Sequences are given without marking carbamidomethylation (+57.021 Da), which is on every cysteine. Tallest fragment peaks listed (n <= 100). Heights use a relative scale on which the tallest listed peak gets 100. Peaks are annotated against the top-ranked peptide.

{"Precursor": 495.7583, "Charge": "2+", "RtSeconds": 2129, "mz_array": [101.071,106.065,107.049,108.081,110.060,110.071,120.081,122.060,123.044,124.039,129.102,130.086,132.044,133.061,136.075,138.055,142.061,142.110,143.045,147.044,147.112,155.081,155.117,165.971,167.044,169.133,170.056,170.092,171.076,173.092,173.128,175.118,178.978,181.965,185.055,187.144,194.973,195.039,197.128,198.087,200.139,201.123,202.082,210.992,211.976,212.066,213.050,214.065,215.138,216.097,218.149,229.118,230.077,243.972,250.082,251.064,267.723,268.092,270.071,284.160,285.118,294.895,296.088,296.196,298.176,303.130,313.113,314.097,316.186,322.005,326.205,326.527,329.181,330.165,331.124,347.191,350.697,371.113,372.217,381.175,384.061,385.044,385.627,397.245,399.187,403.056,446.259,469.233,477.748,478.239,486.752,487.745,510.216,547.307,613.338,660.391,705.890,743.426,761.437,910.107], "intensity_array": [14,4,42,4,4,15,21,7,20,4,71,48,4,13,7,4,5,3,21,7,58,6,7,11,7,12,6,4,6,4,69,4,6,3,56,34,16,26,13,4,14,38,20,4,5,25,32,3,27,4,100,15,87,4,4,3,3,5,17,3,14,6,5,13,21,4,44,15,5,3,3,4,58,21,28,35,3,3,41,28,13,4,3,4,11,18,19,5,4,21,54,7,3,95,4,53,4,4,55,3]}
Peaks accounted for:
* 147.112 = y1 +K
* 218.149 = y2 +A
* 347.191 = y3 +E
* 446.259 = y4 +V
* 547.307 = y5 +T
* 660.391 = y6 +L
* 761.437 = y7 +T
* 230.077 = b2 +DN
* 331.124 = b3 +T
* 129.102 = y1-H2O
* 130.086 = y1-NH3
* 200.139 = y2-H2O
* 201.123 = y2-NH3
* 329.181 = y3-H2O
* 330.165 = y3-NH3
* 743.426 = y7-H2O
* 372.217 = y7-H2O++
* 212.066 = b2-H2O
* 213.050 = b2-NH3
* 313.113 = b3-H2O
* 314.097 = b3-NH3
* 202.082 = a2
* 303.130 = a3
* 486.752 = parent-H2O++
* 187.144 = TL-CO internal
* 197.128 = TL-H2O internal
* 198.087 = NT-H2O internal
* 215.138 = TL internal
* 216.097 = NT internal
* 229.118 = VE internal
* 298.176 = TLT-H2O internal
* 316.186 = TLT internal
Candidate peptides:
1. DNTLTVEAK	firm, 99%
PTMs: none
Formula: C41H71N11O17
Theoretical neutral mass: 989.5029 Da
Error: -0.9 ppm
Matched intensity: 63%
Organism: Brugia malayi
Neutral mass: 989.502 Da
Order not fixed by the main ion series: D1-N2

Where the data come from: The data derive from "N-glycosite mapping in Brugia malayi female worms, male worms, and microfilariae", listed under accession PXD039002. The sample was sourced from Brugia malayi. The sample: material: whole worms; time: adult female; treatment: PNGase F deglycosylation in 18O water; extract: total tryptic peptides (no enrichment). Enzymatic digestion was performed using trypsin. The mass spectrometer used was Q Exactive, with HCD as the fragmentation method.